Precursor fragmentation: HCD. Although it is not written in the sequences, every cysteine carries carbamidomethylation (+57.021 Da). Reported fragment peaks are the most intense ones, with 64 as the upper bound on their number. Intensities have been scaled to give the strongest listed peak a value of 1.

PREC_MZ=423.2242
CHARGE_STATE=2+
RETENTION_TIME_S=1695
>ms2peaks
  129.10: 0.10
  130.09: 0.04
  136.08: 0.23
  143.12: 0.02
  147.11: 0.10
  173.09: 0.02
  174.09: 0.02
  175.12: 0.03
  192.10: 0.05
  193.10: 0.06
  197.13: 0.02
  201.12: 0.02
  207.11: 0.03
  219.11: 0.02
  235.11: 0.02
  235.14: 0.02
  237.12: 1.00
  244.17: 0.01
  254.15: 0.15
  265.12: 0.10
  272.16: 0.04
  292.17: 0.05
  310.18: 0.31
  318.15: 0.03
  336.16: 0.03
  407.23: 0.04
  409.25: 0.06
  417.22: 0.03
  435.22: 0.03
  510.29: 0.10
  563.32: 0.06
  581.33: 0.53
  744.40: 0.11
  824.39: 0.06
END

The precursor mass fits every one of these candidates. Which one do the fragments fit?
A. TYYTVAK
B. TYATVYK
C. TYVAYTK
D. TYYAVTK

Best fit: B

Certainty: 99%
Annotation: 147.11 y1 | 310.18 y2 | 409.25 y3 | 510.29 y4 | 581.33 y5 | 744.40 y6 | 265.12 b2 | 336.16 b3 | 129.10 y1-H2O | 130.09 y1-NH3 | 292.17 y2-H2O | 563.32 y5-H2O | 318.15 b3-H2O | 237.12 a2 | 173.09 int. AT | 201.12 int. TV | 207.11 int. YA-CO | 235.11 int. YA | 254.15 int. ATV-H2O | 272.16 int. ATV | 435.22 int. YATV | 136.08 Imm-Y